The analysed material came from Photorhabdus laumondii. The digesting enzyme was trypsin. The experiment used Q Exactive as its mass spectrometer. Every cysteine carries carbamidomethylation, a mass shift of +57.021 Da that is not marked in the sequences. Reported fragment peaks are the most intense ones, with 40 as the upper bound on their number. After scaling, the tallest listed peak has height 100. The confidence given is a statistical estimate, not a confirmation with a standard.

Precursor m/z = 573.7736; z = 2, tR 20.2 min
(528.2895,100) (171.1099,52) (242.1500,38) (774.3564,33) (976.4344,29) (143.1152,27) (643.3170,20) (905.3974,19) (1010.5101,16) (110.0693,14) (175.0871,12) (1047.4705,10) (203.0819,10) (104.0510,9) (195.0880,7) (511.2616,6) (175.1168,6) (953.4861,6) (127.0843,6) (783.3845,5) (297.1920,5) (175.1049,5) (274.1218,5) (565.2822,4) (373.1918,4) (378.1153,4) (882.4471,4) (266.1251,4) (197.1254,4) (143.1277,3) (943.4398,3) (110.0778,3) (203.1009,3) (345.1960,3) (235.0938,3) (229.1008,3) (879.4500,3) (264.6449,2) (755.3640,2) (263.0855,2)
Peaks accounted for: 175.1168 y_1 | 528.2895 y_4 | 643.3170 y_5 | 774.3564 y_6 | 905.3974 y_7 | 976.4344 y_8 | 1047.4705 y_9 | 242.1500 b_3 | 373.1918 b_4 | 511.2616 y_4-NH3 | 345.1960 a_4 | 175.0871 int. AM-CO | 203.0819 int. AM | 235.0938 int. MM-CO | 263.0855 int. MM | 274.1218 int. AAM | 378.1153 int. MMD | 104.0510 imm M
Assignment: VAAMMDPQQR
Confidence: 99%
Other candidates: none
PTMs: none; Elemental formula: C46H79N15O15S2; Intensity explained: 63%; Bond coverage: 7 of 9; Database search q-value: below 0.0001; Source protein: Polyketide synthase (GPY51_15770, A0A6L9JRD0); Protein positions: 120-129; Protein's organism: Photorhabdus laumondii; Order taken from the database: P7-Q9
Apparently also in the isolation window: HGAVSVMQYR/2 at m/z 574.29, with 195.0880 b_2 | 266.1251 b_3 | 783.3845 y_6 | 882.4471 y_7 | 953.4861 y_8 | 1010.5101 y_9